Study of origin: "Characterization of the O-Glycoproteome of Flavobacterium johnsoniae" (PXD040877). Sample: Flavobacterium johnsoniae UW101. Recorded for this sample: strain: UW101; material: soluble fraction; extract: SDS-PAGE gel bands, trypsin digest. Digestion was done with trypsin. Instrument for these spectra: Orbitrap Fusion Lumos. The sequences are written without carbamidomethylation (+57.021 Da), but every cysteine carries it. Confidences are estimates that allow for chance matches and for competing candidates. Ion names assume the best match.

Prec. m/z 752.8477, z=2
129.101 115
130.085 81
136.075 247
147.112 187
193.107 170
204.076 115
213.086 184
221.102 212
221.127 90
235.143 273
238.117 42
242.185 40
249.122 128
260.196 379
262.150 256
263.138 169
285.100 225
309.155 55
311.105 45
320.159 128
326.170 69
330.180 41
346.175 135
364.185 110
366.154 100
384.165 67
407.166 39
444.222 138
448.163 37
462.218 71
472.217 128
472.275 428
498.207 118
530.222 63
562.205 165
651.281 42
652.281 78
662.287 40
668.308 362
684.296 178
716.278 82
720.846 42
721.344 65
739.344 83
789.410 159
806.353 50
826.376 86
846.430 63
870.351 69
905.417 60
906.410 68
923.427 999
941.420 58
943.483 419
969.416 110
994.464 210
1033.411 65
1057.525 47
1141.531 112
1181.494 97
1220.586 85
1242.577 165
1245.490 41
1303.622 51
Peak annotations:
147.112: y_1 +K
260.196: y_2 +I
472.275: y_4 +PD
789.410: y_7 +PGY
846.430: y_8 +G
943.483: y_9 +P
1057.525: y_10 +N
1220.586: y_11 +Y
285.100: b_2 +HM[Oxidation]
448.163: b_3 +Y
562.205: b_4 +N
716.278: b_6 +PG
407.166: b_7^2+ +P
870.351: b_8 +G
1033.411: b_9 +Y
1245.490: b_11 +PD
129.101: y_1-18
130.085: y_1-17
242.185: y_2-18
1303.622: y_12-64
221.102: b_2-64
384.165: b_3-64
498.207: b_4-64
652.281: b_6-64
806.353: b_8-64
969.416: b_9-64
1181.494: b_11-64
720.846: precursor-64^2+
309.155: int(PGPG)
326.170: int(PDI)
472.217: int(PGPGY)
530.222: int(PGYPD)
136.075: immonium Y
721.344: precursor-64^2+ isotope
Potential peptides: {"HM[Oxidation]YNPGPGYPDIK": "90%"}
Modifications: oxidation on M2
Calculated monoisotopic mass: 1503.6816 Da
Precursor error: -0.5 ppm
Bonds covered: 10 of 12
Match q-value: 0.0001
Stretches of unproven order: H1-M2, P10-D11
Probable co-eluting peptide: YVTFAPSAPGHDSR, charge 2, m/z 752.86; its peaks: y_2 262.150, b_2 263.138, b_3 364.185, y_6 668.308, y_7 739.344, y_8 826.376, y_9 923.427, y_10 994.464, y_11 1141.531, y_12 1242.577